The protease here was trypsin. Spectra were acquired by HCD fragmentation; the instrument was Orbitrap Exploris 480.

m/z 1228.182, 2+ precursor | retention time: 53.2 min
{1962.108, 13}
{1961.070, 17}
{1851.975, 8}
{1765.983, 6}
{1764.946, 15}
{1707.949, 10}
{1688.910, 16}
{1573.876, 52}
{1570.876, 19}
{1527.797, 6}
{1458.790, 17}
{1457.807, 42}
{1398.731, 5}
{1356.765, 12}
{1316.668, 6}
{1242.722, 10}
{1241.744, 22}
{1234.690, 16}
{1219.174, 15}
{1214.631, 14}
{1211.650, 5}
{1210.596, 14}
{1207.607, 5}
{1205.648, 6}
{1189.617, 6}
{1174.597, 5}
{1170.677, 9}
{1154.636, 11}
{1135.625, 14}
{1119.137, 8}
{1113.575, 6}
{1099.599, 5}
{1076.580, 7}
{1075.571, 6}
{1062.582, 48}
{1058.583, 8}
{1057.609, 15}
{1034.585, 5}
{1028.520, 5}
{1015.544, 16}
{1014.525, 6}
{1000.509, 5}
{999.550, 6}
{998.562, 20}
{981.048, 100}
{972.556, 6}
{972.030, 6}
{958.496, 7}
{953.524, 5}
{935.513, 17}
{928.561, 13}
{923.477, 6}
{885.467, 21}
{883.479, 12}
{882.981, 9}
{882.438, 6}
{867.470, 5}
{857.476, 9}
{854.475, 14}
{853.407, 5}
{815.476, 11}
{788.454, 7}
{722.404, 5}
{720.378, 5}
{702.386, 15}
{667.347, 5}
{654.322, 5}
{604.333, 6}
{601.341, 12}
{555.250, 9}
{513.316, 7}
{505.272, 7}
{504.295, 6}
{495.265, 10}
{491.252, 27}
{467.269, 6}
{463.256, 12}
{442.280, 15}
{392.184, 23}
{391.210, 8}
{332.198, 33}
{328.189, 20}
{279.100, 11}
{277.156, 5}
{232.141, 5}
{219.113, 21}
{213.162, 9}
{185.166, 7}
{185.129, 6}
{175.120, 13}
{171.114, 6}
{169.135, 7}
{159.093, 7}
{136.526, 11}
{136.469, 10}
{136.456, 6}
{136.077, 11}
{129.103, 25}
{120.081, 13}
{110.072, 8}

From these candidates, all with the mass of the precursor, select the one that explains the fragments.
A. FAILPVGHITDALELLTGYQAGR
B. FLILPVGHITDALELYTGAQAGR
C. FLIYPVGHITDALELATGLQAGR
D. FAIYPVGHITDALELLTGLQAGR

Pick D, FAIYPVGHITDALELLTGLQAGR.

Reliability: 0.99
Assignments: {"y19++": 981.048, "y20++": 1062.582, "y14": 1457.807, "b3": 332.198, "y12": 1241.744, "b8": 885.467, "b2": 219.113, "b9": 998.562, "y15": 1570.876, "y19": 1961.070, "y17": 1764.946, "y10": 1057.609, "precursor-H2O++": 1219.174, "y7": 702.386, "y16++": 854.475, "b11": 1214.631, "F immonium": 120.081, "y9": 928.561, "y1": 175.120, "y6": 601.341, "y17++ M+1": 883.479, "y13": 1356.765, "y8": 815.476, "Y immonium": 136.077, "y22++": 1154.636, "b4": 495.265, "y16": 1707.949, "y17++": 882.981, "a8": 857.476, "y11": 1170.677, "H immonium": 110.072, "PVGH internal": 391.210, "y21++": 1119.137, "AI internal": 185.129, "y19-H2O++": 972.030, "PVGHI internal": 504.295, "b14": 1527.797, "a4": 467.269, "GL internal": 171.114, "b13": 1398.731, "b10": 1099.599, "IY internal": 277.156, "y2": 232.141}
Probable co-eluting peptide: VIDYLYDPEIVTVFQFAPAVR, 2+, precursor 1228.15. Ions: b2 213.162, b3 328.189, y4 442.280, b4 491.252, y5 513.316, b5 604.333, y8 935.513, y9 1034.585, y10 1135.625, y14 1573.876, y15 1688.910, y16 1851.975